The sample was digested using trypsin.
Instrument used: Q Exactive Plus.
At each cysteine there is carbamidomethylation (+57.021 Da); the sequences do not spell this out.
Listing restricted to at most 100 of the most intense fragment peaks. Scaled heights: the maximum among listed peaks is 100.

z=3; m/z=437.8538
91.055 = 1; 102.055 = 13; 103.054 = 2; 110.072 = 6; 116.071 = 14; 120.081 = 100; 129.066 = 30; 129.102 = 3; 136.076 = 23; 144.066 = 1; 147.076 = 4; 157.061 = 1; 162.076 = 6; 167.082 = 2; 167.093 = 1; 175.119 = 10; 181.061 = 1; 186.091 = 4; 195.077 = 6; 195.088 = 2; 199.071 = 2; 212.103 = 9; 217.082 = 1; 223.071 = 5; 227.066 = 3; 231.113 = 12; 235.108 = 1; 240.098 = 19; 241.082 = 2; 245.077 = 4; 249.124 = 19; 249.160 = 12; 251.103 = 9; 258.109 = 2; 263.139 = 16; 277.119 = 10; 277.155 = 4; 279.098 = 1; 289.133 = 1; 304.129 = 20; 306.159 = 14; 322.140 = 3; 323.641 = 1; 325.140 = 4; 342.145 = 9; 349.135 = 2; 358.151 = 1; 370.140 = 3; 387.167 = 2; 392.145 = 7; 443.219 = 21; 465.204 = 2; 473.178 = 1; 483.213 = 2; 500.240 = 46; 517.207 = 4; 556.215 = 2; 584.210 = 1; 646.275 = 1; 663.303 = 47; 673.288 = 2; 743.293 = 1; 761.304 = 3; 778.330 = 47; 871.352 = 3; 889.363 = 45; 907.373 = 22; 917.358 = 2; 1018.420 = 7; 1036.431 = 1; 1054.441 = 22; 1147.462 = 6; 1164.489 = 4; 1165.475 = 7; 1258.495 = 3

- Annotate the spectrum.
  a1+ (102.055) | imm(H) (110.072) | imm(F) (120.081) | imm(Y) (136.076) | internal GH-CO (167.093) | y1+ (175.119) | internal GH (195.088) | internal ED-CO (217.082) | internal ED-H2O (227.066) | b2-H2O+ (240.098) | b2-NH3+ (241.082) | internal ED (245.077) | internal FE-CO (249.124) | internal DY-CO (251.103) | b2+ (258.109) | internal FE (277.119) | internal DY (279.098) | y2-NH3+ (289.133) | y2+ (306.159) | y5-NH3++ (323.641) | internal YGH (358.151) | b3-H2O+ (387.167) | internal FED (392.145) | y3+ (443.219) | internal DYGH (473.178) | y4-NH3+ (483.213) | y4+ (500.240) | y5-NH3+ (646.275) | y5+ (663.303) | y6-NH3+ (761.304) | y6+ (778.330) | y7-H2O+ (889.363) | y7+ (907.373) | y8-H2O+ (1036.431) | y8+ (1054.441) | y9-H2O+ (1164.489) | y9-NH3+ (1165.475)

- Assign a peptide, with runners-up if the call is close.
  EQFEDYGHMR (high, 99%)

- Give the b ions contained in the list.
  b2.

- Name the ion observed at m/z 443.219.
  For m/z 443.219, the assignment is y3+: the last 3 residues (HMR), charge 1+.